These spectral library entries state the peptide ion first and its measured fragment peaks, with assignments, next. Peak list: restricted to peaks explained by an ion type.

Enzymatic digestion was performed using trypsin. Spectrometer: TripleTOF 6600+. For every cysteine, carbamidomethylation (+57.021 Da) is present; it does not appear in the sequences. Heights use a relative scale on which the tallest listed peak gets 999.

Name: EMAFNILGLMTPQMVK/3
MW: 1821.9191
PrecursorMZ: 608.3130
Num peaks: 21
120.0803 212 immonium F
147.1101 71 y(1)
261.0921 142 b(2)
314.1138 106 b(3)-H2O
332.1310 106 b(3)
333.1601 71 AFN internal
575.2190 106 b(5)-H2O
593.2466 142 b(5)
602.3364 634 y(5)
678.3275 177 a(6)
688.3162 530 b(6)-H2O
689.2908 177 b(6)-NH3
703.3829 705 y(6)
706.3218 430 b(6)
802.3808 106 b(7)-NH3
816.4230 71 y(7)-H2O
834.4176 910 y(7)
858.4308 106 b(8)-H2O
859.4016 142 b(8)-NH3
947.4891 109 y(8)
1004.5333 999 y(9)
P(correct): 99%